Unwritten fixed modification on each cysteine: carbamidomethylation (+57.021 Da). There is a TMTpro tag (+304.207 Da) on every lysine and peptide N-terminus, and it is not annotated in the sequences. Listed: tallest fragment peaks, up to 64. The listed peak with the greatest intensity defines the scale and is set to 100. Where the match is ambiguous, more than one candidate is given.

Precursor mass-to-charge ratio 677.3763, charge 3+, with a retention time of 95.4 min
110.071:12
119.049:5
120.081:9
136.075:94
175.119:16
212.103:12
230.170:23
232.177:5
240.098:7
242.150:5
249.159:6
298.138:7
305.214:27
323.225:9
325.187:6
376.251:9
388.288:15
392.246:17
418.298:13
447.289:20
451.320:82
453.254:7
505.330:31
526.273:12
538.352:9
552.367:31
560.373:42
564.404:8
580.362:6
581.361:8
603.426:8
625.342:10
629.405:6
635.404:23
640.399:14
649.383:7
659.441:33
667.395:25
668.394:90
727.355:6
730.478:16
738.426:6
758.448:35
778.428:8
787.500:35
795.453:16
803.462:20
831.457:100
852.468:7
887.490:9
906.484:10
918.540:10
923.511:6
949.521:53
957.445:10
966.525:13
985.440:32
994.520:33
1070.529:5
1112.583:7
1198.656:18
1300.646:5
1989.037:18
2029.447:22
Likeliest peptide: AALVAGMYPNLVHVDR [0.99]
Formula: C85[13C]7H149N23[15N]2O24S
Monoisotopic mass: 2029.1104 Da
Explained intensity: 33%
Bonds covered: 13 of 15
From protein: 3'-5' RNA helicase YTHDC2 (Ythdc2, B2RR83)
Taxon: Mus musculus
Precursor neutral mass: 2029.107 Da
Fragment matches: immonium H (110.07) | immonium Y (136.08) | y1 (175.12) | intact tag (305.21) | int. PNL (325.19) | b1 (376.25) | b2 (447.29) | y4 (526.27) | b3 (560.37) | y5 (625.34) | b4 (659.44) | b5 (730.48) | y6 (738.43) | b6 (787.50) | y7 (852.47) | b7 (918.54) | y8 (949.52) | y9 (1112.58) | y11 (1300.65)

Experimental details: Source organism: Mus musculus. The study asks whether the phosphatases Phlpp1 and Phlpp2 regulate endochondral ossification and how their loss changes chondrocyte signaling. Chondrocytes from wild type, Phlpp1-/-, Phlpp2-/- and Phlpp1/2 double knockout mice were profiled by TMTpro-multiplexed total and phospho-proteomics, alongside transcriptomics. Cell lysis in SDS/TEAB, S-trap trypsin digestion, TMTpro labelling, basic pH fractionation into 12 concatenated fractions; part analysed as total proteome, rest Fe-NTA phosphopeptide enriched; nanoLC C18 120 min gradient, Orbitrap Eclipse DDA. Sample details: material: chondrocytes; extract: total protein (unenriched); fraction: 04. Proteins were cut into peptides with trypsin.